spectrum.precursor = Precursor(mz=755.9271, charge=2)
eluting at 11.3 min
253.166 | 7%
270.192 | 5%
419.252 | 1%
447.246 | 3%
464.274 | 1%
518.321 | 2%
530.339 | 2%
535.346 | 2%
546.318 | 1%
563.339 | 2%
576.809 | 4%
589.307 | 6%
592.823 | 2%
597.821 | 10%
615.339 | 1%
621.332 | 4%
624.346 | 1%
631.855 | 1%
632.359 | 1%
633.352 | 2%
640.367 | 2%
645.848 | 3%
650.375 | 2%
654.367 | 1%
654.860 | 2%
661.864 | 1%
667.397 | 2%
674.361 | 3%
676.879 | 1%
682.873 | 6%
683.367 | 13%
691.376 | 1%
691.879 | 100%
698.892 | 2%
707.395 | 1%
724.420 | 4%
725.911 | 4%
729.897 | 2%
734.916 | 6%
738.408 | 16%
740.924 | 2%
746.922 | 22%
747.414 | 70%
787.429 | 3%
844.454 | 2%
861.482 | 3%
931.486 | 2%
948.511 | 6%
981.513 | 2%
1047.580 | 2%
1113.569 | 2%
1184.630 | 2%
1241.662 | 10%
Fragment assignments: 530.339 is y5, 667.397 is y6, 724.420 is y7, 861.482 is y8, 948.511 is y9, 1047.580 is y10, 1184.630 is y11, 592.823 is y11++, 1241.662 is y12, 621.332 is y12++, 270.192 is b2, 464.274 is b4, 563.339 is b5, 650.375 is b6, 787.429 is b7, 844.454 is b8, 981.513 is b9, 597.821 is b11++, 654.367 is b12++, 682.873 is b13++, 707.395 is y7-NH3, 931.486 is y9-NH3, 253.166 is b2-NH3, 447.246 is b4-NH3, 546.318 is b5-NH3, 632.359 is b6-H2O, 633.352 is b6-NH3, 589.307 is b11-NH3++, 645.848 is b12-NH3++, 674.361 is b13-NH3++, 535.346 is a5, 746.922 is p-H2O++, 747.414 is p-NH3++
Best candidate: LRGHVSHGHGRIGK 99%
PTMs: none; Formula: C64H107N27O16; Precursor mass error: +0.5 ppm; Share of listed intensity explained: 54%; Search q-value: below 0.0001; Source protein: Large ribosomal subunit protein uL15 (LOC113508582, A0A7E5X521); Species: Trichoplusia ni; Measured neutral mass: 1509.840 Da

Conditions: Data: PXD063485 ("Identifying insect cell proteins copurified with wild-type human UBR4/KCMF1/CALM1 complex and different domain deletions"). The biological source of the sample is Trichoplusia ni. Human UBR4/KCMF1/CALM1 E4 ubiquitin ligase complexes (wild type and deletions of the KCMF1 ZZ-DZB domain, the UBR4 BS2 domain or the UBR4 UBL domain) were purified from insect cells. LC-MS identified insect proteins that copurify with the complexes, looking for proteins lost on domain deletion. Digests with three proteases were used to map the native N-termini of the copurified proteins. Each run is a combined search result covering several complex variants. Conditions of this sample: strain: High Five cells; material: purified recombinant human UBR4/KCMF1/CALM1 complex with copurified insect proteins; extract: HisTrap affinity and size-exclusion purification. The protein sample was treated with trypsin for digestion. MS2 spectra: HCD, acquired on Orbitrap Exploris 480.